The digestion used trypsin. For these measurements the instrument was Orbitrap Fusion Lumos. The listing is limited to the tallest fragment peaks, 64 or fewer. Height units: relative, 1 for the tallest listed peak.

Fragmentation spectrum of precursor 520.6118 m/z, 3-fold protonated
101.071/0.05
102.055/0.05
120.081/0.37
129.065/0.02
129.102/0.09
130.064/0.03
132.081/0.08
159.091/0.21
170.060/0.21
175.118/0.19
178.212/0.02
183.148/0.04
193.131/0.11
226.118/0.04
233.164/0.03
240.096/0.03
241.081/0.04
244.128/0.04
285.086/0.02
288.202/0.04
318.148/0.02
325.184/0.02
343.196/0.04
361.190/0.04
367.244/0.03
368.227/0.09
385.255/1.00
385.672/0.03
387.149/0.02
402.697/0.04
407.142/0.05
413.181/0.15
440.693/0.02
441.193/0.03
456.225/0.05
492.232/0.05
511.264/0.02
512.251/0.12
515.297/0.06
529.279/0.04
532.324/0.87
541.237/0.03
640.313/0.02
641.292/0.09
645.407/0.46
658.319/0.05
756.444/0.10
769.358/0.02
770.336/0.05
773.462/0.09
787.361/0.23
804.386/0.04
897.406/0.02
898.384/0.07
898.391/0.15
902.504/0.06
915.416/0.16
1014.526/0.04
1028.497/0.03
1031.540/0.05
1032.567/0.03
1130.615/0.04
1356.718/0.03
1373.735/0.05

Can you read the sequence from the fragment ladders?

Precursor record: m/z 520.6118 | charge 3+ | neutral mass 1558.814 Da.

y ions: C-terminus first, starting mass water plus a proton (19.018):
y1 175.118: +156.100 = R
y2 288.202: +113.084 = L/I
y3 385.255: +97.053 = P
y4 532.324: +147.069 = F
y5 645.407: +113.083 = L/I
y6 773.462: +128.055 = Q
y7 902.504: +129.042 = E
y8 1031.540: +129.036 = E
y9 1130.615: +99.075 = V
y11 1373.735: +243.120 = possibly D + K, or G + W, or R + S
From the end of the y ladder to the whole peptide (MH+): 186.09 = W

With a proton (1.007) as the starting point, the b ladder from the N-terminus reads:
b(n) 529.279: +528.272 = unidentified residues
b(n) 658.319: +129.040 = E
b(n) 787.361: +129.042 = E
b(n) 915.416: +128.055 = Q
b(n) 1028.497: +113.081 = L/I

These steps get as far as W(243.120 Da)VEEQLFPLR, leaving the gaps open. L is written for L/I.

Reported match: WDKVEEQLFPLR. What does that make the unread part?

- DK: calculated 243.122, observed 243.120
Whole peptide: calculated 1558.814 Da, measured 1558.814.

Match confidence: 0.99
Explained peaks: 385.255 -> y3, 532.324 -> y4, 645.407 -> y5, 120.081 -> imm. F, 787.361 -> b6, 159.091 -> imm. W, 175.118 -> y1, 915.416 -> b7, 898.391 -> b7-17, 413.181 -> b3-17, 512.251 -> b4-17, 193.131 -> y3^2+, 756.444 -> y6-17, 368.227 -> y3-17, 641.292 -> b5-17, 773.462 -> y6, 515.297 -> y4-17, 902.504 -> y7, 102.055 -> imm. E, 101.071 -> imm. Q, 1031.540 -> y8, 770.336 -> b6-17, 1373.735 -> y11, 658.319 -> b5, 1014.526 -> y8-17, 244.128 -> int. DK, 288.202 -> y2, 529.279 -> b4, 1130.615 -> y9, 343.196 -> int. DKV, 367.244 -> y3-18, 385.672 -> b6-17^2+, 1028.497 -> b8, 1356.718 -> y11-17, 511.264 -> b4-18, 769.358 -> b6-18, 387.149 -> int. EEQ, 897.406 -> b7-18, 640.313 -> b5-18